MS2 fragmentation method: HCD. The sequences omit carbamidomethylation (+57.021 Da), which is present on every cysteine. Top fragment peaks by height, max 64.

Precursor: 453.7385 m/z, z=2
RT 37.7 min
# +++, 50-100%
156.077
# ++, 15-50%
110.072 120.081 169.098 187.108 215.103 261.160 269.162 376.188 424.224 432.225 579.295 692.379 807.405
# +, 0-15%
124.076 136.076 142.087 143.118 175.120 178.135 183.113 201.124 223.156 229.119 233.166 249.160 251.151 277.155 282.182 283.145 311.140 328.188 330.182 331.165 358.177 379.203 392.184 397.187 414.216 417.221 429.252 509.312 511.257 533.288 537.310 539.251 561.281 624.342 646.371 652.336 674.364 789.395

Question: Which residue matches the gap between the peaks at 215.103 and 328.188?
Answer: gap=113.085; residue=leucine or isoleucine (L/I); residue mass=113.084

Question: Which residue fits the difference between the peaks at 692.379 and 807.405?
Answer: That is a gap of 115.026, so it matches aspartate (D) (residue mass 115.027).

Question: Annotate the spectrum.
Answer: 156.077 y1; 269.162 y2; 432.225 y3; 579.295 y4; 692.379 y5; 807.405 y6; 215.103 b2; 328.188 b3; 251.151 y2-H2O; 414.216 y3-H2O; 561.281 y4-H2O; 789.395 y6-H2O; 187.108 a2; 201.124 int DL-CO; 229.119 int DL; 233.166 int LF-CO; 249.160 int YL-CO; 261.160 int LF; 277.155 int YL; 283.145 int FY-CO; 311.140 int FY; 376.188 int DLF; 424.224 int LFY; 537.310 int LFYL; 539.251 int DLFY; 110.072 Imm-H; 120.081 Imm-F; 136.076 Imm-Y

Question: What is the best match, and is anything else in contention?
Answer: VDLFYLH (prob. 99%)

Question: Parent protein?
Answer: Aflatoxin B1 aldehyde reductase member 2 (AKR7A2, O43488), residues 135 to 141; the same sequence is also encoded elsewhere (other genes: 2).